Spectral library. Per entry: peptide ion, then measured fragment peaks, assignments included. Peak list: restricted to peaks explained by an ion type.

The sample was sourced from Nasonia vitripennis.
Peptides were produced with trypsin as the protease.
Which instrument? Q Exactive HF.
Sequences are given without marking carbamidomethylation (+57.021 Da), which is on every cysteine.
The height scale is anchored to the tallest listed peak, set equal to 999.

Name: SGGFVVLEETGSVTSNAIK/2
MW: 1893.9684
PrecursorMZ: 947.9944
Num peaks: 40
147.113 158 y1
173.128 216 int(VT-28)
185.165 37 int(VL-28)
201.124 160 int(VT)
202.082 219 b3
213.160 47 int(VL)
215.140 42 int(LE-28)
243.134 41 int(LE)
262.118 49 int(GGF)
273.118 228 int(SNA)
321.155 332 a4
331.140 126 b4-18
349.149 456 b4
361.189 42 int(GGFV)
386.204 49 int(SNAI)
417.159 41 int(EETG)
420.224 340 a5
430.208 185 b5-18
445.282 39 y4
448.218 619 b5
519.293 151 a6
529.278 179 b6-18
532.310 119 y5
547.287 336 b6
633.357 298 y6
642.369 108 b7-18
660.377 57 b7
771.401 41 b8-18
789.420 46 b8
876.480 381 y9
977.528 401 y10
1088.562 52 y11-18
1089.534 97 y11-17
1106.571 385 y11
1217.601 96 y12-18
1235.615 637 y12
1331.668 46 y13-17
1348.690 999 y13
1447.768 463 y14
1546.849 113 y15
Confidence in the match: secure, 99%

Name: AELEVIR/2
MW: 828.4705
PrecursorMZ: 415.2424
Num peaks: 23
72.081 160 immonium V
84.045 73 immonium E-18
86.097 684 immonium L/I
102.055 283 immonium E
158.092 14 y1-17
173.092 999 a2
175.119 302 y1
201.087 781 b2
201.122 41 int(EV-28)
215.139 161 int(EL-28)
225.123 51 int(EL-18)
229.118 13 int(EV)
243.133 156 int(EL)
271.175 88 y2-17
288.202 161 y2
314.168 44 b3
315.203 22 y5^2+
342.202 44 int(LEV)
370.244 21 y3-17
387.270 442 y3
498.303 78 y4-18
516.312 544 y4
629.396 628 y5
Confidence in the match: secure, 99%

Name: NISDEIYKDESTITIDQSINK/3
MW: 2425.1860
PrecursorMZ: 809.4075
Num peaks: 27
200.139 999 a2
228.134 314 b2
261.155 185 y2
315.166 40 b3
332.108 104 int(SDE)
374.237 41 y3
445.191 77 int(ISDE)
461.270 107 y4
559.234 93 b5
589.332 126 y5
672.310 84 b6
687.332 38 y6-17
704.357 387 y6
817.441 286 y7
835.376 38 b7
910.419 38 b16-18^2+
918.489 640 y8
934.474 36 y16^2+
1031.581 118 y9
1056.508 81 y18^2+
1078.509 39 b9
1091.512 96 y19-17^2+
1100.036 271 y19^2+
1207.545 71 b10
1377.606 94 b12-18
1395.625 39 b12
1463.705 84 y13
Confidence in the match: probable, 90%

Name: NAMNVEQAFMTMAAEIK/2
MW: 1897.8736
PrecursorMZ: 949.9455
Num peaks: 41
147.113 170 y1
158.092 383 a2
186.087 616 b2
186.123 145 int(NV-28)
201.087 67 int(AE)
201.124 94 int(VE-28)
214.118 144 int(NV)
229.118 66 int(VE)
246.090 289 int(MN)
260.196 217 y2
289.133 90 a3
299.115 68 b3-18
300.100 108 b3-17
317.127 662 b3
343.160 78 int(NVE)
345.162 134 int(MNV)
371.229 119 y3-18
389.241 114 y3
414.142 175 b4-17
431.170 472 b4
460.276 233 y4
502.245 88 a5
513.211 215 b5-17
530.240 491 b5
531.312 260 y5
642.254 120 b6-17
659.280 88 b6
662.357 229 y6
763.403 391 y7
841.356 98 b8-17
894.442 458 y8
1041.512 681 y9
1112.547 632 y10
1223.572 205 y11-17
1240.605 494 y11
1351.638 144 y12-18
1369.647 999 y12
1468.715 317 y13
1565.742 66 y14-17
1582.759 309 y14
1713.786 62 y15
Confidence in the match: secure, 99%